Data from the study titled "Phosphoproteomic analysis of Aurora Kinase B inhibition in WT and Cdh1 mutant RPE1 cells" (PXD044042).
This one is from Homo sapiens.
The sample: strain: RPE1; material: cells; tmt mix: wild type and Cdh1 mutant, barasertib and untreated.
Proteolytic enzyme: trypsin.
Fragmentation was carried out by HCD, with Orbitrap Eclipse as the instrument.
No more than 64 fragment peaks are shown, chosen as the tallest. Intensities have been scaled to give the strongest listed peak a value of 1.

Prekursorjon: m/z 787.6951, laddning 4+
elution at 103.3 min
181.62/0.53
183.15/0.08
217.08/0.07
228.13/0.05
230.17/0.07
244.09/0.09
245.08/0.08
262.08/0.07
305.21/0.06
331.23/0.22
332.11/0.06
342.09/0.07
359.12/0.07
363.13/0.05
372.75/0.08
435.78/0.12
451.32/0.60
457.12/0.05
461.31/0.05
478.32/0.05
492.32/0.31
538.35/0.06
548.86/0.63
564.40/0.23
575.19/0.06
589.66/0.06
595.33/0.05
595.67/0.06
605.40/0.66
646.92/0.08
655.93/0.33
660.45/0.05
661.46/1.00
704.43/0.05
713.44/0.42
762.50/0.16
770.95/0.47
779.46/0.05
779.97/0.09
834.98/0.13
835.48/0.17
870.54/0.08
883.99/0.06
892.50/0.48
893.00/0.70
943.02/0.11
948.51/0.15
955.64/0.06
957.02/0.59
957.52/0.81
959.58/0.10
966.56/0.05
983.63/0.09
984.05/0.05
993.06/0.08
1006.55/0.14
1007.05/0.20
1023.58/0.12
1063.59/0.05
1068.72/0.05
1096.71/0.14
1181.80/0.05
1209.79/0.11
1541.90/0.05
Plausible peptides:
- [TMTpro]-RPNVVLLLTDDQDEVLGGM[Oxidation]TPLK[TMTpro] - 99%
Mods: a TMTpro tag on the N-terminus, oxidation on M19 and a TMTpro tag on K23
Chemical formula: C126[13C]14H237N31[15N]4O43S
Mass error: +0.2 ppm
Intensity explained: 86%
Cleavages seen: 18 of 22
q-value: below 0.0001
Source protein: N-acetylglucosamine-6-sulfatase (GNS, P15586)
Location: 46-68
Taxon: Homo sapiens
Matched peaks: y1 451.32, y2 564.40, y3 661.46, y3^2+ 331.23, y4 762.50, y6 966.56, y7 1023.58, b1 461.31, b5 870.54, b5^2+ 435.78, b6 983.63, b6^2+ 492.32, b7 1096.71, b7^2+ 548.86, b8 1209.79, b8^2+ 605.40, b9^2+ 655.93, b10^2+ 713.44, b11^2+ 770.95, b12^2+ 834.98, b13^2+ 892.50, b14^2+ 957.02, b15^2+ 1006.55, y4-H2O^2+ 372.75, y7-CH4SO 959.58, b9-H2O^2+ 646.92, b10-H2O^2+ 704.43, b13-NH3^2+ 883.99, b14-NH3^2+ 948.51, a6 955.64, a7 1068.72, a8 1181.80, internal-TD 217.08, internal-LGG 228.13, internal-DQ 244.09, internal-DE 245.08, internal-GGM[Oxidation] 262.08, internal-TDD 332.11, internal-DDQ 359.12, internal-GGM[Oxidation]T 363.13, tag ion 305.21, b12^2+ isotope 835.48, b13^2+ isotope 893.00, b14^2+ isotope 957.52, b15^2+ isotope 1007.05